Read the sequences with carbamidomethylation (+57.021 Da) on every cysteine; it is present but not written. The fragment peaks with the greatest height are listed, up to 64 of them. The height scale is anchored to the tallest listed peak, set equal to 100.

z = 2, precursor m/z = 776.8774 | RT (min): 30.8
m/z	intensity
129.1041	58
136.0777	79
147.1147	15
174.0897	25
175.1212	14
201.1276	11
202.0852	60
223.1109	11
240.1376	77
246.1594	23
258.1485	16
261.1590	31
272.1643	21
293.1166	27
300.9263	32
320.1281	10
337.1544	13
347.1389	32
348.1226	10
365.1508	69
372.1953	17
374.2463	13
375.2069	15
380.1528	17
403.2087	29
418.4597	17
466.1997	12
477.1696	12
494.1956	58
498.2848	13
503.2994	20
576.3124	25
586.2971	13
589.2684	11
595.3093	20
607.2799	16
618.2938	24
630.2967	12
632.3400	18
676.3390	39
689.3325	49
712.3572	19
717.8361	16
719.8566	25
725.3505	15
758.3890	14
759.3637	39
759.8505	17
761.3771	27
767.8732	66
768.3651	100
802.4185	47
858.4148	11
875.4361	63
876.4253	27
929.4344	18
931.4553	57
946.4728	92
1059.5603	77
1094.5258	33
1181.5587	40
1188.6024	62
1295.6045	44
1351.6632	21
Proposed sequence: NSYELANEEAREK
Certainty: confident
Close rivals: none found
Formula: C64H101N19O26
Error: +15.3 ppm
Explained intensity: 59%
Backbone bonds with an ion: 9 of 12
Source protein: Aldehyde-alcohol dehydrogenase (adhE, A0AAW9JXB7)
Organism: Carnobacterium maltaromaticum
Order not fixed by the main ion series: N7-E8, A10-E12
Annotated peaks: y1-H2O = 129.1041, Y immonium = 136.0777, y1 = 147.1147, a2 = 174.0897, b2 = 202.0852, y2-H2O = 258.1485, internal-YE = 293.1166, a3 = 337.1544, b3-H2O = 347.1389, b3-NH3 = 348.1226, b3 = 365.1508, y6-H2O^2+ = 372.1953, internal-SYE = 380.1528, a4 = 466.1997, b4-NH3 = 477.1696, b4 = 494.1956, y4 = 503.2994, y10-NH3^2+ = 586.2971, b5-H2O = 589.2684, b5 = 607.2799, b11-H2O^2+ = 630.2967, y5 = 632.3400, y11^2+ = 676.3390, y12^2+ = 719.8566, precursor-H2O^2+ = 767.8732, precursor-NH3^2+ = 768.3651, y7-NH3 = 858.4148, y7 = 875.4361, y8-NH3 = 929.4344, y8 = 946.4728, y9 = 1059.5603, y10 = 1188.6024, y11 = 1351.6632

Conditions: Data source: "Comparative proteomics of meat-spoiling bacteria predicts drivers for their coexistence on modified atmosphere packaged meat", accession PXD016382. Protease for the digest: trypsin. Spectra were acquired by HCD fragmentation; the instrument was Q Exactive HF-X.